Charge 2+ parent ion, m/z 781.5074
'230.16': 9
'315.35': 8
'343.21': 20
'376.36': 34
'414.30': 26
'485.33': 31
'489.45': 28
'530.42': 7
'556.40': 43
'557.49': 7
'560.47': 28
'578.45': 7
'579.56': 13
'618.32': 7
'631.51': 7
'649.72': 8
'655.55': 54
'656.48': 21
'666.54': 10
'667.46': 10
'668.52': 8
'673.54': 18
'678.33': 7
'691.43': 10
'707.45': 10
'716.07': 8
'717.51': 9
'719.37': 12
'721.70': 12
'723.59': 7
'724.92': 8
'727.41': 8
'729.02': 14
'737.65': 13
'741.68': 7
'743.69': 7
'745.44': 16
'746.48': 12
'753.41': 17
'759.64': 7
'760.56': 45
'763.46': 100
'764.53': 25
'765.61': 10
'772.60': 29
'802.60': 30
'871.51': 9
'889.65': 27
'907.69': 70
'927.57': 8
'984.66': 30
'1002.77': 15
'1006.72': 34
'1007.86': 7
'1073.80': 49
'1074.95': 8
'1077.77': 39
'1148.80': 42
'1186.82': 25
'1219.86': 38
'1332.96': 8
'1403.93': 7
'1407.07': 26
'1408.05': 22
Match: [TMT6plex]-LAAAVFSLAIK[TMT6plex]
Assignment confidence: 0.99
Modified residues: a TMT 6/10/11-plex tag on the N-terminus and a TMT 6/10/11-plex tag on K11; Molecular formula: C69[13C]8H130N14[15N]2O17; Precursor neutral mass: 1561.000 Da; Residues whose order the peaks leave open: none
Explained peaks:
315.35 → a1
343.21 → b1
376.36 → y1
414.30 → b2
485.33 → b3
489.45 → y2
530.42 → y8-H2O(2+)
556.40 → b4
557.49 → b4 isotope
560.47 → y3
655.55 → b5
673.54 → y4
743.69 → y5-NH3
760.56 → y5
772.60 → p-H2O(2+)
802.60 → b6
871.51 → b7-H2O
889.65 → b7
907.69 → y6
984.66 → b8-H2O
1002.77 → b8
1006.72 → y7
1007.86 → y7 isotope
1073.80 → b9
1074.95 → b9 isotope
1077.77 → y8
1148.80 → y9
1186.82 → b10
1219.86 → y10

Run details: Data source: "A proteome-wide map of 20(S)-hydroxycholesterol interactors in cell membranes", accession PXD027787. Material from Mus musculus was analysed. Experimental condition: strain: NIH3T3; material: cell lysate; extract: biotinylated 20(S)-hydroxycholesterol probe pulldown; method: TMT10plex labelling, real-time search. Digest: trypsin. Fragmentation mode: CID. Expect fragment mass errors of up to 0.5 m/z.